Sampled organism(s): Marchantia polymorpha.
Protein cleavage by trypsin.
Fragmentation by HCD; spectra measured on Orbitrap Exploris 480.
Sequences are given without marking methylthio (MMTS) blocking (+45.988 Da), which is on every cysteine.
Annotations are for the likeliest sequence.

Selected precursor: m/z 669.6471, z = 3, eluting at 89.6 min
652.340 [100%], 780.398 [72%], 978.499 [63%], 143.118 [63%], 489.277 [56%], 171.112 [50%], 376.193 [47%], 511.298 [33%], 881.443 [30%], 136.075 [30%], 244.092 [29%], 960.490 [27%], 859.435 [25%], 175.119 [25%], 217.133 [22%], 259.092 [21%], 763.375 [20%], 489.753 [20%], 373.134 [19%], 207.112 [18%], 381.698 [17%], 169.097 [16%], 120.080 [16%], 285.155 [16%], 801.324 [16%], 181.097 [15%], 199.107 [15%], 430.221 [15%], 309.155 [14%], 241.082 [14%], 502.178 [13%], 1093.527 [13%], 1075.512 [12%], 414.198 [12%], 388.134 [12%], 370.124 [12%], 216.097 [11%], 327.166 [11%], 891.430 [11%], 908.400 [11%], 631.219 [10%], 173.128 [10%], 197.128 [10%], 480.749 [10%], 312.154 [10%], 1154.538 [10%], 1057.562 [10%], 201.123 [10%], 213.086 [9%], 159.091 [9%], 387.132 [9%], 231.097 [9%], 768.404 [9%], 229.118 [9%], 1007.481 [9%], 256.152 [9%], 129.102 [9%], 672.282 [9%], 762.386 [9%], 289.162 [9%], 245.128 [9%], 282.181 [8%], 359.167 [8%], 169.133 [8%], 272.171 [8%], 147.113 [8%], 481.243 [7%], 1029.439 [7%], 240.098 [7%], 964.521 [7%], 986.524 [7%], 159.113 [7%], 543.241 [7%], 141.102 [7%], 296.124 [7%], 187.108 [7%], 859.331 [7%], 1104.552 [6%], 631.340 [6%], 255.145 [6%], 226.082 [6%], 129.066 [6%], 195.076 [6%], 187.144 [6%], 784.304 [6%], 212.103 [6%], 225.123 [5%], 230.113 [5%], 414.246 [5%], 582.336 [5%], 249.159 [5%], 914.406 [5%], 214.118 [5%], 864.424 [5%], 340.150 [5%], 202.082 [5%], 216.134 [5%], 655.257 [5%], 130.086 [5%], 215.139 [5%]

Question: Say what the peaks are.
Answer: 175.119 is y(1) +R, 289.162 is y(2) +N, 376.193 is y(3) +S, 489.277 is y(4) +L, 652.340 is y(5) +Y, 780.398 is y(6) +Q, 881.443 is y(7) +T, 978.499 is y(8) +P, 489.753 is y(8)++, 1093.527 is y(9) +D, 171.112 is b(2) +AV, 285.155 is b(3) +N, 414.198 is b(4) +E, 543.241 is b(5) +E, 672.282 is b(6) +E, 801.324 is b(7) +E, 914.406 is b(8) +L, 1029.439 is b(9) +D, 359.167 is y(3)-NH3, 762.386 is y(6)-H2O, 763.375 is y(6)-NH3, 381.698 is y(6)-H2O++, 864.424 is y(7)-NH3, 960.490 is y(8)-H2O, 480.749 is y(8)-H2O++, 481.243 is y(8)-NH3++, 1075.512 is y(9)-H2O, 655.257 is b(6)-NH3, 784.304 is b(7)-NH3, 143.118 is a(2), 173.128 is int. LS-CO, 181.097 is int. PT-H2O, 199.107 is int. PT, 201.123 is int. LS, 202.082 is int. SN, 212.103 is int. TQ-H2O, 213.086 is int. DP, 214.118 is int. VN, 216.097 is int. NE-CO, 226.082 is int. NE-H2O, 229.118 is int. LD, 230.113 is int. TQ, 231.097 is int. EE-CO, 241.082 is int. EE-H2O, 244.092 is int. NE, 259.092 is int. EE, 309.155 is int. PTQ-H2O, 327.166 is int. PTQ, 370.124 is int. EEE-H2O, 373.134 is int. NEE, 388.134 is int. EEE, 502.178 is int. NEEE, 136.075 is imm(Y)

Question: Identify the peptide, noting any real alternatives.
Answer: {"AVNEEEELDPTQYLSNR": "confident"}

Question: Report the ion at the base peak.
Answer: At m/z 652.340: y(5), corresponding to the last 5 residues (YLSNR), charge 1+.

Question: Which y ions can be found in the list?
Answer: y1, y2, y3, y4, y5, y6, y7, y8 and y9.